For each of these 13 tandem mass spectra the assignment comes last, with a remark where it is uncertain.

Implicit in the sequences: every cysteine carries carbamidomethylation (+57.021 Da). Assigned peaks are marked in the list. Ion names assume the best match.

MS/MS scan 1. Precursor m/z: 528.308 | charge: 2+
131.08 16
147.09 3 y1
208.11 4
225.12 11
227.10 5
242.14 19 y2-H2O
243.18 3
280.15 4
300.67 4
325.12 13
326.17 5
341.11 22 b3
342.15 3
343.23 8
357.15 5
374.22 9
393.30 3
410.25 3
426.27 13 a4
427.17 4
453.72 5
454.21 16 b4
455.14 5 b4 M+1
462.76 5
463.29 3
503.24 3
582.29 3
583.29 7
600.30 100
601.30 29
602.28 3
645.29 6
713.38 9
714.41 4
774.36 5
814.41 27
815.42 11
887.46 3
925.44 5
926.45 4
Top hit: [-17.0265]-QQTLTLQIK
Estimated probability: 90%
Not ruled out: -

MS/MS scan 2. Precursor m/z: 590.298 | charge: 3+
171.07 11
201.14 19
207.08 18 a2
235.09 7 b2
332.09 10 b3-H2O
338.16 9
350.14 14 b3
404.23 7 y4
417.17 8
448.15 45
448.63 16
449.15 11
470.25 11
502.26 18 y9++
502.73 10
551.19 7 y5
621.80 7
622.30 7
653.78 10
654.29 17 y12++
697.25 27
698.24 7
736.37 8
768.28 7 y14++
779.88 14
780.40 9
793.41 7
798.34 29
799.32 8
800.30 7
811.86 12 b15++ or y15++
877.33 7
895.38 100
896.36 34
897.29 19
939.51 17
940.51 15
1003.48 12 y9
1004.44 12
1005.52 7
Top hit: FSDITSDPNKLM[+15.9949]GSLK
Estimated probability: 90%
Not ruled out: -

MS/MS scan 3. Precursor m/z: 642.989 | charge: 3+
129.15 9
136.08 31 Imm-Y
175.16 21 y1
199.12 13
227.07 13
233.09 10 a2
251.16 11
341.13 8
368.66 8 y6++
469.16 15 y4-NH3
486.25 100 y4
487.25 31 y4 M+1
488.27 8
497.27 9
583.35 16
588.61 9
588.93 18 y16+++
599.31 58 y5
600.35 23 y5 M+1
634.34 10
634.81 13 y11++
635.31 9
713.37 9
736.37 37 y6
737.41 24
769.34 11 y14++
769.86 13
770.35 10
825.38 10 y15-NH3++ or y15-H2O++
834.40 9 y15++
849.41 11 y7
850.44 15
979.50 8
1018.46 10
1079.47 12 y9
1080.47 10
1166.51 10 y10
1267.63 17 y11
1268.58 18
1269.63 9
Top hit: YPENGVTSTELHLPVDR
Estimated probability: 99%
Not ruled out: -

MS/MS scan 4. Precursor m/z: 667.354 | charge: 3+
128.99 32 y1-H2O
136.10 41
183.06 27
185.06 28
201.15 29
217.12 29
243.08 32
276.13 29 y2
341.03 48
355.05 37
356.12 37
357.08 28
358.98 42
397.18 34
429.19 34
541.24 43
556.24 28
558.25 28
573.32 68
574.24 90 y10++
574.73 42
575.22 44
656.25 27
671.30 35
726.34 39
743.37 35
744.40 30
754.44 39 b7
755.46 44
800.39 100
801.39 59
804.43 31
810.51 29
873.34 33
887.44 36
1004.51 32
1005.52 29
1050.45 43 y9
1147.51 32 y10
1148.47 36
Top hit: HLFLSGVVPPSDNTFLEK
Estimated probability: 60%
Not ruled out: -

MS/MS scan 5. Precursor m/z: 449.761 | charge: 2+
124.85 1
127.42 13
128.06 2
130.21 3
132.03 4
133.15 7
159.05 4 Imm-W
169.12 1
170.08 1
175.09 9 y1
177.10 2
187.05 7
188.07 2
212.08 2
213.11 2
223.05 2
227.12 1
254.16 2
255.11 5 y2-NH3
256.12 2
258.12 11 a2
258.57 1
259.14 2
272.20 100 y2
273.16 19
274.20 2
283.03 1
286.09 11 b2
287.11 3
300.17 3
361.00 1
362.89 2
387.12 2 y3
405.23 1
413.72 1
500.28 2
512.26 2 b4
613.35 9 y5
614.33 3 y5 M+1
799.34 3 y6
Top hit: VWLIDPR
Estimated probability: 99%
Not ruled out: -

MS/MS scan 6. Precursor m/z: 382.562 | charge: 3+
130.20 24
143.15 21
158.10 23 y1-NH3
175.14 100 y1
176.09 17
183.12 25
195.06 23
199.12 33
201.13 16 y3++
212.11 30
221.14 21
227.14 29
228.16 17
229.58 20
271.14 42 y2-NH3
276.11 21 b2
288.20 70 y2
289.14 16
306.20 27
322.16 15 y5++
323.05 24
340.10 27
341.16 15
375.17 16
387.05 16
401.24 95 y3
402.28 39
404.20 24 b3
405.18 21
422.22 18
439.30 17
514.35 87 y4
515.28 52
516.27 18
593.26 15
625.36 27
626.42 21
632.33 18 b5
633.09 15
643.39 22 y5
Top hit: KM[+15.9949]QVEILLR
Estimated probability: 99%
Not ruled out: -

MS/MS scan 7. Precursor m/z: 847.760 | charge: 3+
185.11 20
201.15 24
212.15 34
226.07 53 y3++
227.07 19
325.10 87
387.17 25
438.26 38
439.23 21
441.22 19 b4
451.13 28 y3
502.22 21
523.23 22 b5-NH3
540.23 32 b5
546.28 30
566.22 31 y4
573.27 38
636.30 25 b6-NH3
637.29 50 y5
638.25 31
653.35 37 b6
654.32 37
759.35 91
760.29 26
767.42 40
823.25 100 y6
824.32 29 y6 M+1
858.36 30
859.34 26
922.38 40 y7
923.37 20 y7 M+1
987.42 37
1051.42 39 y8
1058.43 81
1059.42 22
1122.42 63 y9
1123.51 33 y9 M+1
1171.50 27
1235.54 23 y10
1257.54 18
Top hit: TNPQVISLEPNLLAEVWADM[+15.9949]ER
Estimated probability: 99%
Not ruled out: -

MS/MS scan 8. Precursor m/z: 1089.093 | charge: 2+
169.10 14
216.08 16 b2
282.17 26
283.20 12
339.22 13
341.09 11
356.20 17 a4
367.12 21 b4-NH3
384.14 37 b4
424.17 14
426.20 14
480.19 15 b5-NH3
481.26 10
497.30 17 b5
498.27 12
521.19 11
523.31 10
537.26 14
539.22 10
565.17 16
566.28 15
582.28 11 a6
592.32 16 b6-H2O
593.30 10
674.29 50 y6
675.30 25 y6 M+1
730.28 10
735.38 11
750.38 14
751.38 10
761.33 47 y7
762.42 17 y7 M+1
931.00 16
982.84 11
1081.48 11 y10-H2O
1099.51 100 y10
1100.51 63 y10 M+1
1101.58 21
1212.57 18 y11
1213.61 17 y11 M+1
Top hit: TNPAIIQNLLPQLSPTEAEK
Estimated probability: 90%
Not ruled out: -

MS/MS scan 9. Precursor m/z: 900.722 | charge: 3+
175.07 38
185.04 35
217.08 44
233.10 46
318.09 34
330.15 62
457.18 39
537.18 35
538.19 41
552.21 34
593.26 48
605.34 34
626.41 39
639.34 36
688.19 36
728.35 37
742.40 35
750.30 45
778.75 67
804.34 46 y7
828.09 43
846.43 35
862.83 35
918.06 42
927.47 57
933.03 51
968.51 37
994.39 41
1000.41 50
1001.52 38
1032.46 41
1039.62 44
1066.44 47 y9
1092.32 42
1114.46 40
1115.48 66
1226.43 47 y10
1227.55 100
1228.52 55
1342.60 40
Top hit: EM[+15.9949]ASELEFNFPYCFDETQEVAK
Estimated probability: 60%
Not ruled out: -

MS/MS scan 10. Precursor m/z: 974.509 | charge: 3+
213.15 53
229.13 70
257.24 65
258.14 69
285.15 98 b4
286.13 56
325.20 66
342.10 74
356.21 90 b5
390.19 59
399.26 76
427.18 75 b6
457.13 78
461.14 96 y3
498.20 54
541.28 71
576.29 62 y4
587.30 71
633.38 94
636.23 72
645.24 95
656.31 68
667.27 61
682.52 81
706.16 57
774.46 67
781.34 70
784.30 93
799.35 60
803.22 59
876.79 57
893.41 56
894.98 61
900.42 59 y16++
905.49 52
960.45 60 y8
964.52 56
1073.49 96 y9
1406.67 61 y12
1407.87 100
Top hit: AGGVAAVEQLLNHPASSFVIAALEDWQK
Estimated probability: 90%
Not ruled out: -

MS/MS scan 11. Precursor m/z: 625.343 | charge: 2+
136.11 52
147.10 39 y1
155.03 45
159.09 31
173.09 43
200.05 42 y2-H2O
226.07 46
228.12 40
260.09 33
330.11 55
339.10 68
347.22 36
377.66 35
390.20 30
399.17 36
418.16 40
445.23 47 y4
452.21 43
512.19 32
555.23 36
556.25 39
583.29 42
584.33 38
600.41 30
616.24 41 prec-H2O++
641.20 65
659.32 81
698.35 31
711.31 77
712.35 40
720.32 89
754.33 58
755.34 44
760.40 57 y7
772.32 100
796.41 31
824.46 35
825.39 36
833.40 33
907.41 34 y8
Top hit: QLTFDVTLNAK
Estimated probability: 90%
Not ruled out: -

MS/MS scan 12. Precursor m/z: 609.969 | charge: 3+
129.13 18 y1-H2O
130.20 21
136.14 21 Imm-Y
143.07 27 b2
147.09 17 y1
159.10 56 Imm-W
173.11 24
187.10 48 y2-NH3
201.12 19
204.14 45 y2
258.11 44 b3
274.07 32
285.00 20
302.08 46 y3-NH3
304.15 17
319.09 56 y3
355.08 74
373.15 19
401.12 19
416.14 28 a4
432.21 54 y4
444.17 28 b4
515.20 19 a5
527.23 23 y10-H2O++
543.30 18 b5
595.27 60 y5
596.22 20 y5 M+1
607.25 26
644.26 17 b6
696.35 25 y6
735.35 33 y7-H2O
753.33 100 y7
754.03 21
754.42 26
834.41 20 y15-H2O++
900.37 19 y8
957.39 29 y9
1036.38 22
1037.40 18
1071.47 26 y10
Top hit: AADWVTINGFGTYLDGK
Estimated probability: 99%
Not ruled out: -

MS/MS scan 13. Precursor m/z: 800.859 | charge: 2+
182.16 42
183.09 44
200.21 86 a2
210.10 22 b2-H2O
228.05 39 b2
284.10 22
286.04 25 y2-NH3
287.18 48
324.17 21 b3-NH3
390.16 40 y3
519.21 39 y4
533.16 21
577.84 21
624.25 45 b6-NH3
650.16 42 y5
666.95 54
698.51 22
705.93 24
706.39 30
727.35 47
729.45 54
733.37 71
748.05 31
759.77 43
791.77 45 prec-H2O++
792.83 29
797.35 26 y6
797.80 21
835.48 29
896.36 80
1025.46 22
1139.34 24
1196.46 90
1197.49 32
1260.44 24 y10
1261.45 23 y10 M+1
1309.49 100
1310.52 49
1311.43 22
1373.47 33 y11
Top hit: QVLGNEYM[+15.9949]MESQR
Estimated probability: 95%
Not ruled out: -

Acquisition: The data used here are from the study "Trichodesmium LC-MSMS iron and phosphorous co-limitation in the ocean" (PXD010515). Biological source: Trichodesmium erythraeum IMS101. Conditions of this sample: strain: IMS101. The peptides result from digestion with trypsin. Acquisition instrument: Orbitrap Fusion. Fragment tolerance: 0.5 m/z.